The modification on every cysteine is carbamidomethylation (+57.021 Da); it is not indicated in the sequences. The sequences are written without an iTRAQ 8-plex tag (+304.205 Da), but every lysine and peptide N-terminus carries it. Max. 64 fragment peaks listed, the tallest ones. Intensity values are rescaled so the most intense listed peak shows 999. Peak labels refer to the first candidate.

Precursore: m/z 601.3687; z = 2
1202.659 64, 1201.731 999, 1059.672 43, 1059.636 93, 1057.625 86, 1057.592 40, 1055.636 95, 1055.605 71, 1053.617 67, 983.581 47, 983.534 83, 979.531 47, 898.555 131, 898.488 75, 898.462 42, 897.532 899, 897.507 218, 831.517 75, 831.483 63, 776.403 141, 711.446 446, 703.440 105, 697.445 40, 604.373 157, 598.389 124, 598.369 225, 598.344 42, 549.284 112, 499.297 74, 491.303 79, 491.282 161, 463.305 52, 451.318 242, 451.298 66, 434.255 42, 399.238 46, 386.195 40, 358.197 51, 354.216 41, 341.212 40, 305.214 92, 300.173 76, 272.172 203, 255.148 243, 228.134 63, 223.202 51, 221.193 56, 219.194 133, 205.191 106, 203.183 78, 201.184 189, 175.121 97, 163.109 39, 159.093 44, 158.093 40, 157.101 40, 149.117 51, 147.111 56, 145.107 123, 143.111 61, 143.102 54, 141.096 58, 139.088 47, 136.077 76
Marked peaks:
* 175.12 = y_1+
* 272.17 = y_2+
* 499.30 = y_4+
* 598.37 = y_5+
* 711.45 = y_6+
* 604.37 = b_2+
* 703.44 = b_3+
* 831.52 = b_4+
* 158.09 = y_1-NH3+
* 255.15 = y_2-NH3+
* 354.22 = y_3-NH3+
* 463.31 = a_1+
* 1201.73 = precursor+
* 159.09 = imm. W
* 305.21 = tag ion
Likeliest peptide: WLVQVPR [very strong, 99%]
Modifications: only the fixed ones; Formula: C50[13C]7H92N15[15N]O12; Bond coverage: 6 of 6; Protein match: AMP deaminase (SIN3B, A0ABI7ZUY6)

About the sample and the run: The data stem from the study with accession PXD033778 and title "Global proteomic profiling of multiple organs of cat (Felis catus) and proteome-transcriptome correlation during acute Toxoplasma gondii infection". Sample: Felis catus. Recorded for this sample: time: 7 days post-infection. Peptides were produced with trypsin as the protease. Run on TripleTOF 5600.